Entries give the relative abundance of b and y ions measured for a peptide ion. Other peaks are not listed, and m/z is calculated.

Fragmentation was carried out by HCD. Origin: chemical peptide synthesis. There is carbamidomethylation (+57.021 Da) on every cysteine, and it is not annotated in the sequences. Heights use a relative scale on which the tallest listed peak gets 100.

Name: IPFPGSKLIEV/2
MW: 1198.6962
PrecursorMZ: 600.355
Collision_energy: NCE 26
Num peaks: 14
118.086 7 y1
211.144 29 b2
247.129 8 y2
358.213 28 b3
421.753 25 y8 2+
495.287 23 y9 2+
541.816 14 b10 2+
543.813 56 y10 2+
745.445 6 y7
840.498 10 b8
842.498 100 y8
953.582 19 b9
989.567 32 y9
1086.619 6 y10

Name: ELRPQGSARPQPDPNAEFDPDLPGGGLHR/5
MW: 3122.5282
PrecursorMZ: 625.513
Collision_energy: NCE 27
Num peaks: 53
175.119 5 y1
243.134 1 b2
270.156 1 y5 2+
298.667 1 y6 2+
312.178 3 y2
340.186 22 y10 3+
341.188 1 b6 2+
347.193 67 y7 2+
378.528 4 y11 3+
399.235 1 b3
403.735 13 y8 2+
425.262 1 y3
427.551 2 y12 3+
461.249 3 y9 2+
478.248 2 b13 3+
482.283 2 y4
494.244 1 y14 3+
498.273 3 b9 2+
509.775 69 y10 2+
510.599 3 b14 3+
532.258 1 y15 3+
539.305 6 y5
548.613 2 b15 3+
564.609 3 y16 3+
567.289 15 y11 2+
572.292 14 b16 3+
596.326 19 y6
610.828 16 b11 2+
615.306 1 b17 3+
640.823 17 y12 2+
659.355 2 b12 2+
681.368 1 b6
693.379 95 y7
705.344 7 y13 2+
716.868 100 b13 2+
740.863 7 y14 2+
765.395 6 b14 2+
797.884 2 y15 2+
806.463 6 y8
822.416 33 b15 2+
839.437 1 b8
846.410 5 y16 2+
857.935 23 b16 2+
900.432 1 b26 3+
921.490 3 y9
922.456 21 b17 2+
995.990 2 b18 2+
1018.543 9 y10
1053.504 9 b19 2+
1133.570 1 y11
1143.057 1 y21 2+
1159.543 3 b21 2+
1280.638 1 y12

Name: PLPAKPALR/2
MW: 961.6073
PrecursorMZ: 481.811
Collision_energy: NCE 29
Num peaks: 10
175.119 6 y1
211.144 15 b2
292.698 4 y5 2+
376.742 100 y7 2+
433.285 8 y8 2+
456.293 23 y4
584.388 8 y5
655.425 8 y6
752.478 66 y7
865.562 1 y8

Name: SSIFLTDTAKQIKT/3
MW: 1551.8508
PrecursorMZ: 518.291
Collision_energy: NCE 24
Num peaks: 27
120.066 2 y1
175.071 20 b2
248.160 5 y2
288.155 9 b3
309.203 1 y5 2+
344.721 1 y6 2+
361.245 1 y3
395.245 2 y7 2+
435.224 3 b4
452.759 2 y8 2+
489.303 1 y4
503.282 20 y9 2+
548.308 1 b5
559.824 44 y10 2+
596.814 1 b11 2+
617.398 1 y5
633.359 100 y11 2+
653.356 1 b12 2+
688.435 1 y6
689.901 33 y12 2+
733.417 5 y13 2+
789.483 1 y7
904.510 1 y8
1005.557 3 y9
1118.642 1 y10
1192.621 1 b11
1305.705 1 b12

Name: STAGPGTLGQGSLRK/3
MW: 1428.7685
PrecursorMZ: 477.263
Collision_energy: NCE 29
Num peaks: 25
147.113 1 y1
189.087 25 b2
260.124 1 b3
280.679 2 y5 2+
303.214 2 y2
317.146 5 b4
344.709 1 y6 2+
373.219 5 y7 2+
416.298 1 y3
429.761 4 y8 2+
480.285 6 y9 2+
503.330 3 y4
508.796 11 y10 2+
557.322 82 y11 2+
560.352 21 y5
572.267 1 b7
585.833 83 y12 2+
621.352 100 y13 2+
671.875 4 y14 2+
688.410 8 y6
745.432 38 y7
858.516 16 y8
959.563 4 y9
1016.585 6 y10
1113.637 2 y11

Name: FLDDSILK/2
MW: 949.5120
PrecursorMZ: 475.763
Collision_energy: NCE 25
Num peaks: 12
147.113 3 y1
260.197 4 y2
261.160 24 b2
373.281 1 y3
376.187 2 b3
402.229 2 y7 2+
460.313 4 y4
491.214 1 b4
575.340 6 y5
578.246 1 b5
690.367 100 y6
803.451 23 y7